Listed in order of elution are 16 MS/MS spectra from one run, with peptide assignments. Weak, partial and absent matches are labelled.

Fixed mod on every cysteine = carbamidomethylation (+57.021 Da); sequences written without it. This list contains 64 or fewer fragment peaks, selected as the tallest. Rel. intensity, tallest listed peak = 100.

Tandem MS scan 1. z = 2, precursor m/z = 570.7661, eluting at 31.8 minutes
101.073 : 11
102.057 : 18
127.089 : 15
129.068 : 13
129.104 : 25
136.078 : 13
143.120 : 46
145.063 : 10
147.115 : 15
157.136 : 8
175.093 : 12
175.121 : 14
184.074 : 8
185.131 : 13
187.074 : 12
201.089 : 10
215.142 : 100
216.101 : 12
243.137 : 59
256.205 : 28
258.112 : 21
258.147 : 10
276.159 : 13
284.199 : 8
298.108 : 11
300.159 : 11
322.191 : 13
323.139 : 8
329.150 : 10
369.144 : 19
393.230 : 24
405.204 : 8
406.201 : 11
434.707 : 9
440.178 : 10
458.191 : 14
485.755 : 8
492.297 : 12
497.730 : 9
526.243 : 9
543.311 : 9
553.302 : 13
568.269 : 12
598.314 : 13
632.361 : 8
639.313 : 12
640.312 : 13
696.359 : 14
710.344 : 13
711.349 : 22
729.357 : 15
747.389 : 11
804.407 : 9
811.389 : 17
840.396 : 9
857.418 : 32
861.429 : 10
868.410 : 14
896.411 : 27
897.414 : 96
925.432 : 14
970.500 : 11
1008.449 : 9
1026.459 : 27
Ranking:
1. AGSGGN(deam)GM(ox)VAFR	99%
Monoisotopic mass: 1139.5030 Da
Backbone bonds with an ion: 9 of 11
Measured neutral mass: 1139.518 Da
Order taken from the database: A1-G2, G7-M8
Fragment annotation: 393.230 y3, 811.389 y7, 696.359 y6, 868.410 y8, 175.121 y1, 925.432 y9, 322.191 y2, 129.068 b2, 216.101 b3, 492.297 y4, 101.073 a2, 406.201 y7(2+), 747.389 y7-CH4SO, 861.429 y9-CH4SO, 804.407 y8-CH4SO, 497.730 y10-H2O(2+), 434.707 y8(2+), 526.243 y11-H2O(2+), 632.361 y6-CH4SO

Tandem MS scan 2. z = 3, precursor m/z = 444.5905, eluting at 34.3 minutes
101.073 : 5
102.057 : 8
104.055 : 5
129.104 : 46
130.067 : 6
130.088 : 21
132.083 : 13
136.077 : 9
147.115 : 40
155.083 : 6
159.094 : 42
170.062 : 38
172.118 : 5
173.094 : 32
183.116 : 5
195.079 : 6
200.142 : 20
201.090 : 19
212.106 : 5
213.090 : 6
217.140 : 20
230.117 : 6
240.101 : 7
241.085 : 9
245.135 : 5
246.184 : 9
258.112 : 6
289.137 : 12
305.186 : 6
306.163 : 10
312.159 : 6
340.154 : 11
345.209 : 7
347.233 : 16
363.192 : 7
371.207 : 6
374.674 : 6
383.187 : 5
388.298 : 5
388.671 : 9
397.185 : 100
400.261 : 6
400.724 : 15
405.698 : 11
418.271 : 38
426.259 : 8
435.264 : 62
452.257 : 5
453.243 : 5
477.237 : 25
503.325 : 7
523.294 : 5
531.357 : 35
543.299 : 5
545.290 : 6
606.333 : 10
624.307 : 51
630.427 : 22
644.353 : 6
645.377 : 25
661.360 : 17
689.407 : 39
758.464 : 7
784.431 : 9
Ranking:
1. IKGELYHLTEK selected as M+1	25%
2. SLVETDKIDLAK	10%
3. something else	65%
The fragments do not clearly separate these candidates.
Measured neutral mass: 1330.750 Da (M+1 peak)
Fragment annotation (first sequence): 147.115 y1, 130.088 y1-NH3, 136.077 Y immonium, 130.067 y2-NH3(2+), 545.290 y9(2+), 452.257 y7(2+)

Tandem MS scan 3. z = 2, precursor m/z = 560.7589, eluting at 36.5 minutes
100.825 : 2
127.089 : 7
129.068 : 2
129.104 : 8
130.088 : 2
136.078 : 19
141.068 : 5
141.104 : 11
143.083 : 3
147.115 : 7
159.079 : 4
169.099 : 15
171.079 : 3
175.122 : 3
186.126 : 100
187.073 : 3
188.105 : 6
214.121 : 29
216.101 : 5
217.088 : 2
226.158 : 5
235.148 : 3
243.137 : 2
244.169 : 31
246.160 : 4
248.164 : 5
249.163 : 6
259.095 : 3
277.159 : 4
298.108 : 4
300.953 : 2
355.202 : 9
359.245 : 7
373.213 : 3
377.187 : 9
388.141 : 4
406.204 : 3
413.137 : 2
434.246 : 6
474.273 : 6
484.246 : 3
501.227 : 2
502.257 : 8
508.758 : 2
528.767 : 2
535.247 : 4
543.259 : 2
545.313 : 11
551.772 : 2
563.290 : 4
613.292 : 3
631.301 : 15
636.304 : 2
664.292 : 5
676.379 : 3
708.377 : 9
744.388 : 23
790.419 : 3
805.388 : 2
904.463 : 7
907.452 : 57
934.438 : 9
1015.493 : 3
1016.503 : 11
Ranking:
1. ADED(-h2o)YADIAR	55%
2. ADE(-h2o)DYADIAR	20%
3. something else	25%
Localization is not certain.
Measured neutral mass: 1119.503 Da
Fragment annotation (first sequence): 136.078 Y immonium, 545.313 y5, 708.377 y6, 934.438 y8, 359.245 y3, 474.273 y4, 246.160 y2, 159.079 a2, 298.108 b3-H2O, 187.073 b2, 175.122 y1, 413.137 b4, 805.388 y7

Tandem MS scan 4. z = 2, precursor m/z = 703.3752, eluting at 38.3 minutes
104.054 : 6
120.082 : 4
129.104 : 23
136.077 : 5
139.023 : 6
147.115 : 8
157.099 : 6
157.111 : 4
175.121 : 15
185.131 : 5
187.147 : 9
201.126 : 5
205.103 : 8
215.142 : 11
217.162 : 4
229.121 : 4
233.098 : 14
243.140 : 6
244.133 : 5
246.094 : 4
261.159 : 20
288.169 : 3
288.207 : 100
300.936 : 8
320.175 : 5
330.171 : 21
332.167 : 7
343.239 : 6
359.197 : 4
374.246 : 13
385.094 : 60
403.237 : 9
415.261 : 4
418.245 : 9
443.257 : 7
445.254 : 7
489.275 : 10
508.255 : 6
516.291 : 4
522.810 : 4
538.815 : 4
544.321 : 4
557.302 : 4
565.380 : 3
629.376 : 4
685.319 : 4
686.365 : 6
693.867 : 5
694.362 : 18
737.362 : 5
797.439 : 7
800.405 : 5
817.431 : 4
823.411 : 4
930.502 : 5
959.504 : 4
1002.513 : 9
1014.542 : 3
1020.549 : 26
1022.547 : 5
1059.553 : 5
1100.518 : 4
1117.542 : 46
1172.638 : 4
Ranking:
1. RYPVNASVDDLR selected as M+1	70%
2. something else	30%
Measured neutral mass: 1404.736 Da (M+1 peak)
Fragment annotation: 288.207 y2, 1117.542 b10, 694.362 prec-NH3(2+), 175.121 y1, 1002.513 b9, 403.237 y3, 136.077 Y immonium, 320.175 b2, 693.867 prec-H2O(2+), 157.111 y1-H2O, 1100.518 b10-NH3

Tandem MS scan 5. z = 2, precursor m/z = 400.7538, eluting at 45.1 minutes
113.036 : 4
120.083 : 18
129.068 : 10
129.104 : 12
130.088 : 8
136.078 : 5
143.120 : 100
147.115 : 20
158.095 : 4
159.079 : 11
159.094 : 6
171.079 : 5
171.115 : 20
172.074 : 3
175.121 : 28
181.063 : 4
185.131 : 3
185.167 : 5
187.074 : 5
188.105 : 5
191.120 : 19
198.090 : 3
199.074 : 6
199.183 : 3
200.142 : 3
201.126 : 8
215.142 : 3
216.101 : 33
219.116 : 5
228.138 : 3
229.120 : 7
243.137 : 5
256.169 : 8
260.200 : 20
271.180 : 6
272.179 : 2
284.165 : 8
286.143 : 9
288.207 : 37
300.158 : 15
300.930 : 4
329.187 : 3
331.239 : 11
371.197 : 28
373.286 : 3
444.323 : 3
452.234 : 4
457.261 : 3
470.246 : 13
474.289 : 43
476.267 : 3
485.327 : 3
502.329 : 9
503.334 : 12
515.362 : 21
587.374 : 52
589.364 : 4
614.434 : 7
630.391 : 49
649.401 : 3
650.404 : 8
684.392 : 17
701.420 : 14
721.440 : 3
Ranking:
1. GLDIAAIK	65%
2. something else	35%
Measured neutral mass: 799.493 Da
Fragment annotation: 143.120 a2, 630.391 y6, 371.197 internal-DIAA, 515.362 y5, 171.115 b2, 260.200 y2, 147.115 y1, 300.158 internal-DIA, 129.104 y1-H2O, 331.239 y3, 286.143 b3, 256.169 internal-IAA, 130.088 y1-NH3

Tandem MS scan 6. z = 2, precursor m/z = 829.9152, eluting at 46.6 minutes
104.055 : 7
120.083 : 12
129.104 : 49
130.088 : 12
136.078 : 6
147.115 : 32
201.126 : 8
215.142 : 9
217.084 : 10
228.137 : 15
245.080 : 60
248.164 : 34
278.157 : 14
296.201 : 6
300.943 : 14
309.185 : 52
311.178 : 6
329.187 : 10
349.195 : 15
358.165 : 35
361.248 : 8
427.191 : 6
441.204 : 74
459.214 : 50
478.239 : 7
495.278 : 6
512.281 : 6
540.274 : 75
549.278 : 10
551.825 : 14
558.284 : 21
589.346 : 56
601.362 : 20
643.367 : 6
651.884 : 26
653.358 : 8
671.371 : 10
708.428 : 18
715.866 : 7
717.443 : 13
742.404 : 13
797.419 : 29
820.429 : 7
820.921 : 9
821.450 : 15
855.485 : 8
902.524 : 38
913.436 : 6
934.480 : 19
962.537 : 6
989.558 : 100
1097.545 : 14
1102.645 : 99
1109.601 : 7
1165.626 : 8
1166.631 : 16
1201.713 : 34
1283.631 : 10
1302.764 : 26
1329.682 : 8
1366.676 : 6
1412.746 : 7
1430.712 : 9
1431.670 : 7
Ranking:
1. KVM(ox)WYGSQIAEAMK selected as M+1	98%
Monoisotopic mass: 1656.8004 Da
Backbone bonds with an ion: 8 of 13
Measured neutral mass: 1657.816 Da (M+1 peak)
Order taken from the database: K1-M3, G6-I9
Fragment annotation: 540.274 y10-H2O(2+), 129.104 y1-H2O, 147.115 y1, 797.419 prec-CH4SO(2+), 934.480 y9, 349.195 y3, 278.157 y2, 1097.545 y10, 130.088 y1-NH3, 1283.631 y11, 549.278 y5, 104.055 M immonium, 478.239 y4, 136.078 Y immonium

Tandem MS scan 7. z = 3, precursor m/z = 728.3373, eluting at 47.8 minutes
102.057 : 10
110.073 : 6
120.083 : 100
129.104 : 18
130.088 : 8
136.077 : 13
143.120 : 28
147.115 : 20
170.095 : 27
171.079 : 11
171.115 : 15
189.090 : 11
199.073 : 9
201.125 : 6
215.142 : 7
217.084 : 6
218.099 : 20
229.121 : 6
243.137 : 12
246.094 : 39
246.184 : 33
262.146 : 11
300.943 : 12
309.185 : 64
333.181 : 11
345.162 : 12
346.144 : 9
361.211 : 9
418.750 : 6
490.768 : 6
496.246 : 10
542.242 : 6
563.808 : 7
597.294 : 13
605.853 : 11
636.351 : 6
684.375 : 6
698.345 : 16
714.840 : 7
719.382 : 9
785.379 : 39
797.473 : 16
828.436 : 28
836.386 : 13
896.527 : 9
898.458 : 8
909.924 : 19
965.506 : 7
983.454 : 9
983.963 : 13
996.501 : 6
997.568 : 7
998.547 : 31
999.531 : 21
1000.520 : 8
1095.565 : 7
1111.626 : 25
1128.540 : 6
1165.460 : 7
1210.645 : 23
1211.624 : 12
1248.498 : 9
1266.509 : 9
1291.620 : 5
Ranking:
1. ESFFNEHYETLSTTYADK selected as M+1	99%
Monoisotopic mass: 2180.9538 Da
Backbone bonds with an ion: 14 of 17
Measured neutral mass: 2181.990 Da (M+1 peak)
Order taken from the database: E1-S2, N5-E6, E9-T10
Fragment annotation: 120.083 F immonium, 785.379 y7, 147.115 y1, 909.924 y15(2+), 129.104 y1-H2O, 698.345 y6, 836.386 y14(2+), 983.963 y16(2+)+i, 597.294 y5, 136.077 Y immonium, 333.181 y3, 189.090 a2, 262.146 y2, 496.246 y4, 102.057 a1, 199.073 b2-H2O, 346.144 b3-H2O, 1266.509 b10-H2O, 983.454 y16(2+), 130.088 y1-NH3, 898.458 y8, 1165.460 b9-H2O, 714.840 y12(2+), 1128.540 y10, 110.073 H immonium, 217.084 b2, 1291.620 y11

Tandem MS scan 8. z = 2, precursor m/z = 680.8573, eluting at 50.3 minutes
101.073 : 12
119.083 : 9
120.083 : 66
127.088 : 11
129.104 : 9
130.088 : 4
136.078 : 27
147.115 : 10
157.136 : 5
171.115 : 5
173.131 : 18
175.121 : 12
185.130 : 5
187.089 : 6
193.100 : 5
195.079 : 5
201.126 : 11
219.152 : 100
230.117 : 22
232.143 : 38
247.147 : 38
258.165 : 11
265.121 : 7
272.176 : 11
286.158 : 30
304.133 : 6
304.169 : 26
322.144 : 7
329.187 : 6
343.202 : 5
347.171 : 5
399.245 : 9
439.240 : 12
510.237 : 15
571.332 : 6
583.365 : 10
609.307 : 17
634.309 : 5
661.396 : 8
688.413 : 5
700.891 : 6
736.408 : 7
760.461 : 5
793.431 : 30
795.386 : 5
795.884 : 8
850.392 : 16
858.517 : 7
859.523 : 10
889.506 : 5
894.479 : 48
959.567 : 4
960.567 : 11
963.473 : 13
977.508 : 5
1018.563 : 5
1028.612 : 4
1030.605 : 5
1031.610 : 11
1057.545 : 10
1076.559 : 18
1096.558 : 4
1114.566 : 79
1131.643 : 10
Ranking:
1. FVGYTIAVYDGR	99%
Monoisotopic mass: 1359.6823 Da
Backbone bonds with an ion: 9 of 11
Measured neutral mass: 1359.700 Da
Order taken from the database: F1-V2, I6-A7
Fragment annotation: 219.152 a2, 1114.566 y10, 120.083 F immonium, 894.479 y8, 232.143 y2, 247.147 b2, 286.158 b3-H2O, 793.431 y7, 136.078 Y immonium, 304.169 b3, 609.307 y5, 510.237 y4, 175.121 y1, 1057.545 y9, 265.121 internal-YT, 322.144 internal-GYT, 304.133 internal-GYT-H2O, 157.136 internal-IA-CO, 347.171 y3, 185.130 internal-IA, 171.115 internal-AV, 1096.558 y10-H2O

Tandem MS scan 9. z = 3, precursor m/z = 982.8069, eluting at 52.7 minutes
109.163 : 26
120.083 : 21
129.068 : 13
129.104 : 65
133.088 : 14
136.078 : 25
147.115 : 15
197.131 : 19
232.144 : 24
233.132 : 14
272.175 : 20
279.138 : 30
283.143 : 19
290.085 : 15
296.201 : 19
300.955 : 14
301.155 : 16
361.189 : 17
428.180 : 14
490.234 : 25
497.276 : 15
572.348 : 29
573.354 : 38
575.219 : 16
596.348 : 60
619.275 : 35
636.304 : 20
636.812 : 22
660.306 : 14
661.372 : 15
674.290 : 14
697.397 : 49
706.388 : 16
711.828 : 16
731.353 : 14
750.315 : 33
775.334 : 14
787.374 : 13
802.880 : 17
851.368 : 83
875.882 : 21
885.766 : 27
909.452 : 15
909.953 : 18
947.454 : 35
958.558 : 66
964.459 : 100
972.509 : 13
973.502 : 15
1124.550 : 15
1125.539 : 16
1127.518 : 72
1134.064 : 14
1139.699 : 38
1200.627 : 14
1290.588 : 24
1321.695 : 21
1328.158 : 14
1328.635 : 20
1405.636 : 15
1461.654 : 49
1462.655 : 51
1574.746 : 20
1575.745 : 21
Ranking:
1. DGKPVVTPSQDM(ox)VLGNYYLTMEEEGR selected as M+2	75%
2. DGKPVVTPSQ(deam)DM(ox)VLGNYYLTMEEEGR selected as M+1	15%
Either deamidation, or the instrument picked a heavier isotope.
Measured neutral mass: 2945.399 Da (M+2 peak)
Fragment annotation (first sequence): 964.459 y8, 851.368 y7, 1127.518 y9, 596.348 b6, 1462.655 y12+i, 1461.654 y12, 697.397 b7, 619.275 y5, 750.315 y6, 490.234 y4, 136.078 Y immonium, 232.144 y2, 1290.588 y10, 636.812 b12(2+)+i, 1575.745 y13+i, 636.304 b12(2+), 1574.746 y13, 283.143 b3-H2O, 296.201 internal-PVV, 197.131 internal-PV, 909.953 b17(2+)+i, 361.189 y3, 301.155 b3, 575.219 internal-PSQDM(ox), 497.276 b5, 909.452 b17(2+), 674.290 internal-PSQDM(ox)V, 428.180 internal-PSQD

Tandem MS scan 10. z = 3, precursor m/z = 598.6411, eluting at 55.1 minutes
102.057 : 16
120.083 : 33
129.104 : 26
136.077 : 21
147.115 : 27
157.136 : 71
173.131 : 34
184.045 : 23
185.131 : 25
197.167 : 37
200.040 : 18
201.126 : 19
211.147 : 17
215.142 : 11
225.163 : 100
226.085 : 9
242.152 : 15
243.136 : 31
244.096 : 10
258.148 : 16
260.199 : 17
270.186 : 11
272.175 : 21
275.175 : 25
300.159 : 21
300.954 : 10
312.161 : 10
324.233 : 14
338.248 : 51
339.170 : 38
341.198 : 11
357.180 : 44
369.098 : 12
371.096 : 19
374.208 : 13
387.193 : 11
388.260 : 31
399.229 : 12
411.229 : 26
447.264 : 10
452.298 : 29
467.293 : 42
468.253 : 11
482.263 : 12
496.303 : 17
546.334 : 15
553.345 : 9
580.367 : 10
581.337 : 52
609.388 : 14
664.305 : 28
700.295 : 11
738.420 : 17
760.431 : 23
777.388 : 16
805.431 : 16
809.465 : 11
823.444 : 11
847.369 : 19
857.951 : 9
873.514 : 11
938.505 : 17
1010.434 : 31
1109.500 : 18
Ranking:
1. ALSIGEIVYFDEDHGK selected as M+1	90%
Monoisotopic mass: 1791.8679 Da
Backbone bonds with an ion: 7 of 15
Measured neutral mass: 1792.901 Da (M+1 peak)
Order taken from the database: A1-L2, S3-I7, D11-D13, H14-G15
Fragment annotation: 157.136 a2, 120.083 F immonium, 1010.434 y8, 147.115 y1, 129.104 y1-H2O, 185.131 b2, 136.077 Y immonium, 847.369 y7, 1109.500 y9, 102.057 E immonium, 341.198 y3, 700.295 y6

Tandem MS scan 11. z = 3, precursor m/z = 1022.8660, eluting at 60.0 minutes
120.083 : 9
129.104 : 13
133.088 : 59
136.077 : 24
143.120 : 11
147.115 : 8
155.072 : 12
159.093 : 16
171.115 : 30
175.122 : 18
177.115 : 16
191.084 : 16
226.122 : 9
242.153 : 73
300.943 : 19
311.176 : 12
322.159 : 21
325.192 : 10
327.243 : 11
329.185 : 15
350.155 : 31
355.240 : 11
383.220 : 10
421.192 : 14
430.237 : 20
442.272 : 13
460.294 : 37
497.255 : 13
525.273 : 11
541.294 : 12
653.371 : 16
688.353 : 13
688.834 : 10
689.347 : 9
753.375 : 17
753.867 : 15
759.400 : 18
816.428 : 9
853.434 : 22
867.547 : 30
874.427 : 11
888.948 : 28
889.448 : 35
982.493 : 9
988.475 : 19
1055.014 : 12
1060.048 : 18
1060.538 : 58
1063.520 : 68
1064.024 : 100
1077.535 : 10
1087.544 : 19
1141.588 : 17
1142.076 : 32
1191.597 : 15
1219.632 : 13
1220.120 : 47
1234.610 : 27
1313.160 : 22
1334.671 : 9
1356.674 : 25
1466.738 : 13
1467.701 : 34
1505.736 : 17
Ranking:
1. GLALSWGVYPQVAEKPVSTDDMFN(deam)LATR	90%
Monoisotopic mass: 3065.5168 Da
Backbone bonds with an ion: 12 of 27
Measured neutral mass: 3065.576 Da
Order taken from the database: G1-L2, P10-K15, P16-D21, M22-N24, L25-T27
Fragment annotation: 242.153 b3, 1060.538 y19(2+), 1220.120 y22(2+), 460.294 y4, 889.448 y16-H2O(2+), 1467.701 y13, 1142.076 y20(2+), 171.115 b2, 1356.674 y24(2+), 136.077 Y immonium, 1313.160 y23(2+), 853.434 y7, 175.122 y1, 653.371 internal-PQVAEK, 159.093 W immonium, 329.185 internal-AEK, 1191.597 y21(2+), 442.272 b5, 311.176 internal-AEK-H2O, 355.240 b4, 525.273 internal-PQVAE, 143.120 a2, 327.243 a4, 325.192 internal-PQV, 120.083 F immonium

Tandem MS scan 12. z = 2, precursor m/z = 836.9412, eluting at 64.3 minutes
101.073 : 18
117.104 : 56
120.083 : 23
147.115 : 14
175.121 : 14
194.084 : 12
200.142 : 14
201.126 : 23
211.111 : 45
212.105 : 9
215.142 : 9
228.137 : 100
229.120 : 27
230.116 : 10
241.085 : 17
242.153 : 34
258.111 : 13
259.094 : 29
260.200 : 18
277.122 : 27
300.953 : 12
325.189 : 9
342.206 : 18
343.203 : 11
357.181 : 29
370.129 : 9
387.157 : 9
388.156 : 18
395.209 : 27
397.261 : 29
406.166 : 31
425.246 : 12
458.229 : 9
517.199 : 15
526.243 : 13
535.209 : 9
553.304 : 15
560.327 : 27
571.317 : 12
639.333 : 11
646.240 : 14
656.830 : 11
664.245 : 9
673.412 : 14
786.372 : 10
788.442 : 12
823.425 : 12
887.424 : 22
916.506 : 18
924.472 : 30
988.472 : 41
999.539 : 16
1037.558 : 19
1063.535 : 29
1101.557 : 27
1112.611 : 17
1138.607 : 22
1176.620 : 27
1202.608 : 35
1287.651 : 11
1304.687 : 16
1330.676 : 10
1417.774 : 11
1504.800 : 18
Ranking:
1. LDIQTLTTM(ox)LMGYR selected as M+1	80%
2. IDIQTLTTM(ox)LMGYR selected as M+1	15%
The sequence fits with Ile and with Leu.
Measured neutral mass: 1671.868 Da (M+1 peak)
Fragment annotation (first sequence): 211.111 b2-H2O, 988.472 y8, 1202.608 y10, 924.472 y8-CH4SO, 357.181 internal-DIQ, 229.120 b2, 1101.557 y9, 395.209 y3, 201.126 a2, 887.424 y7, 1138.607 y10-CH4SO, 1037.558 y9-CH4SO, 101.073 Q immonium, 342.206 b3, 553.304 b5-H2O, 175.121 y1, 571.317 b5, 823.425 y7-CH4SO, 343.203 internal-IQT, 639.333 y5, 656.830 y11-H2O(2+), 786.372 y6, 1330.676 y11, 458.229 internal-DIQT, 325.189 internal-IQT-H2O

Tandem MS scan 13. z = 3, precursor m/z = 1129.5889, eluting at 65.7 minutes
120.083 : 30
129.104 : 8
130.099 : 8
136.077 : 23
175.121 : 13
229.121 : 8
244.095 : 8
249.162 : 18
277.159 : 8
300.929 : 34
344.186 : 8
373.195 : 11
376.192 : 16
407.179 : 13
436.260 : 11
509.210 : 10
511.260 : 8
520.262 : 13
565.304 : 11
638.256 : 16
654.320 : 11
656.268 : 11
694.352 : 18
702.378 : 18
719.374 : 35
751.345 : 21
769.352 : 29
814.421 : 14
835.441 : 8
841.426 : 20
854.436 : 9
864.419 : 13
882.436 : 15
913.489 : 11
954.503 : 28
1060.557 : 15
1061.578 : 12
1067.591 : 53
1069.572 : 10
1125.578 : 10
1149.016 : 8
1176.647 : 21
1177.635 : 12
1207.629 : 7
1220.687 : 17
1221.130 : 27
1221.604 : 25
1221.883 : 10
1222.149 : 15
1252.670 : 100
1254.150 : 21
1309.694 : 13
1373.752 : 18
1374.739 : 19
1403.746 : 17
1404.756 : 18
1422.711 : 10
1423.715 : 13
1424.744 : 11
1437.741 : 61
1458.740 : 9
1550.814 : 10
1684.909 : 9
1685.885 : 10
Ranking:
1. IDFYTELPPQIEEFIIP(ox)GGTPVASQLHMAR selected as M+1	35%
2. IDFYTELPPQIEEFIIPGGTPVASQLHM(ox)AR selected as M+1	20%
3. something else	45%
Localization is not certain.
Measured neutral mass: 3385.745 Da (M+1 peak)
Fragment annotation (first sequence): 1252.670 y23(2+), 1437.741 y14, 719.374 y14(2+), 120.083 F immonium, 769.352 b6, 136.077 Y immonium, 751.345 b6-H2O, 694.352 internal-PPQIEE, 376.192 b3, 882.436 b7, 175.121 y1, 864.419 b7-H2O, 913.489 y8, 436.260 internal-LPPQ, 565.304 internal-PPQIE, 1550.814 y15, 854.436 a7, 229.121 b2, 344.186 internal-TEL

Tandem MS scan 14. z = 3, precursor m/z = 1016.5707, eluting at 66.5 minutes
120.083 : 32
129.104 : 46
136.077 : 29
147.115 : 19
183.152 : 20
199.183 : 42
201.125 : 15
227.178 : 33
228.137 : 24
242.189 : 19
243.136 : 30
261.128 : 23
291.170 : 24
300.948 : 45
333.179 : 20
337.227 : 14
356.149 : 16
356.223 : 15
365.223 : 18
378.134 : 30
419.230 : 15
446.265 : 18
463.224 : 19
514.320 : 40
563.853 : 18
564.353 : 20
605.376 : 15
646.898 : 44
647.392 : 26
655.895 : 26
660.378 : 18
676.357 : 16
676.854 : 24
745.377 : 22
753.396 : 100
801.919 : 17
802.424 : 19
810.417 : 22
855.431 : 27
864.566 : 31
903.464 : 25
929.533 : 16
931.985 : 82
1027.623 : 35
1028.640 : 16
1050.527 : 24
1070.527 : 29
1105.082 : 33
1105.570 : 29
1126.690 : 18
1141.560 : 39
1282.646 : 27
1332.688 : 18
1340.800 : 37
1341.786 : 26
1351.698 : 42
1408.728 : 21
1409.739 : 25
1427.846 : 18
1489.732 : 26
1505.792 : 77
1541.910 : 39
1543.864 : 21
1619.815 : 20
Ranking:
1. LELKPLGIYVTTVNPGPIATNFFDIADK selected as M+1	99%
Monoisotopic mass: 3045.6427 Da
Backbone bonds with an ion: 15 of 27
Measured neutral mass: 3046.690 Da (M+1 peak)
Order taken from the database: L1-E2, K4-I8, T11-V13, P17-I18, T20-N21, F22-D24, A26-D27
Fragment annotation: 753.396 y14(2+), 1505.792 y14, 129.104 y1-H2O, 1351.698 y12, 514.320 b9(2+), 1541.910 b14, 1141.560 y10, 1027.623 b9, 120.083 F immonium, 864.566 b8, 243.136 b2, 136.077 Y immonium, 1070.527 y9, 855.431 y7, 655.895 b12-H2O(2+), 1409.739 y13+i, 676.854 y12(2+)+i, 810.417 y15(2+), 1408.728 y13, 333.179 y3, 564.353 b5-NH3, 1619.815 y15, 242.189 internal-LK, 147.115 y1, 1126.690 b10, 1427.846 b13, 563.853 b10(2+), 446.265 y4, 365.223 internal-PGPI, 676.357 y12(2+), 201.125 internal-VT, 605.376 b11-H2O(2+), 356.223 b3

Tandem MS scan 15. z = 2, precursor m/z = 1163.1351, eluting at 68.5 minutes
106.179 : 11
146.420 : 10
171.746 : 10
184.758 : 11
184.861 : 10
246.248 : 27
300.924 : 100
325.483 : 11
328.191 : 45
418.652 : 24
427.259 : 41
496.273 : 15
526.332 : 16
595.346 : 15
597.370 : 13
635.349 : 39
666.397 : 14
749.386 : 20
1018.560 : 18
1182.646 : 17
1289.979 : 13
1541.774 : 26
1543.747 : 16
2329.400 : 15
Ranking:
1. DVIVVASVSCIYGLVNPLDYK selected as M+1	90%
Monoisotopic mass: 2323.2134 Da
Backbone bonds with an ion: 8 of 20
Measured neutral mass: 2324.256 Da (M+1 peak)
Order taken from the database: D1-I3, S7-V8, S9-Y12, G13-V15, P17-K21
Fragment annotation: 328.191 b3, 427.259 b4, 635.349 y5, 1541.774 y13, 749.386 y6, 1018.560 y9, 526.332 b5, 666.397 b7-H2O, 597.370 b6

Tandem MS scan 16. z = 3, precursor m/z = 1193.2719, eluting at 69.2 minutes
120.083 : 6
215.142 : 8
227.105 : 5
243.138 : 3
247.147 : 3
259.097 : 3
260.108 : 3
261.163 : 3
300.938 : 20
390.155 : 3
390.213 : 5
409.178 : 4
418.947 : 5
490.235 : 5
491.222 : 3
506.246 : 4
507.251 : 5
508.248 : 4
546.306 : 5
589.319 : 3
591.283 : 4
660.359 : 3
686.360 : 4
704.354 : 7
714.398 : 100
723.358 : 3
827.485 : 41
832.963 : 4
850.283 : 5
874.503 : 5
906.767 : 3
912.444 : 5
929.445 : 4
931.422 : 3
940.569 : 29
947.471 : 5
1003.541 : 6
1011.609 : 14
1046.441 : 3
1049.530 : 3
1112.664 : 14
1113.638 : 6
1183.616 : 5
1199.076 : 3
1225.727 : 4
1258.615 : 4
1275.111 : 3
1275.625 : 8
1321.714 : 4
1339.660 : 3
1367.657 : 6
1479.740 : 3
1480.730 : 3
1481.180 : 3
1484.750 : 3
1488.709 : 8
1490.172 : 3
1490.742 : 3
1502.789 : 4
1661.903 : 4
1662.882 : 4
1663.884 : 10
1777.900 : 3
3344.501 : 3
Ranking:
1. FINDTLGWTNLGAVSEMDEEELTAILPAGVNTR selected as M+1	90%
Monoisotopic mass: 3575.7454 Da
Backbone bonds with an ion: 13 of 32
Measured neutral mass: 3576.794 Da (M+1 peak)
Order taken from the database: F1-I2, N3-D4, L6-W8, T9-V14, S15-E21, P27-A28, G29-V30, N31-R33
Fragment annotation: 714.398 y7, 827.485 y8, 940.569 y9, 1011.609 y10, 1112.664 y11, 215.142 internal-TL, 120.083 F immonium, 546.306 y5, 947.471 b8, 490.235 b4, 390.213 y3, 1258.615 b11-NH3, 686.360 b6-H2O, 1502.789 b14, 1225.727 y12, 591.283 b5, 243.138 internal-EL, 261.163 b2, 259.097 internal-EE

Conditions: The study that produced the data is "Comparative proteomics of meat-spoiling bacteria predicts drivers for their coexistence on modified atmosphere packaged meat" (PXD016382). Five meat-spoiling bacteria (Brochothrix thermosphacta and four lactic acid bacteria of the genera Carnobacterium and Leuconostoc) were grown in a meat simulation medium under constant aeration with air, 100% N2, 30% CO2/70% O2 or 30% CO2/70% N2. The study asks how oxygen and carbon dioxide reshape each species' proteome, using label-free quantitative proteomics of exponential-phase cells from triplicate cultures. Sample conditions: material: bacterial cells; medium: meat simulation medium; time: exponential growth phase. Cleaved with trypsin. The mass spectrometer used was Q Exactive HF-X, with HCD as the fragmentation method.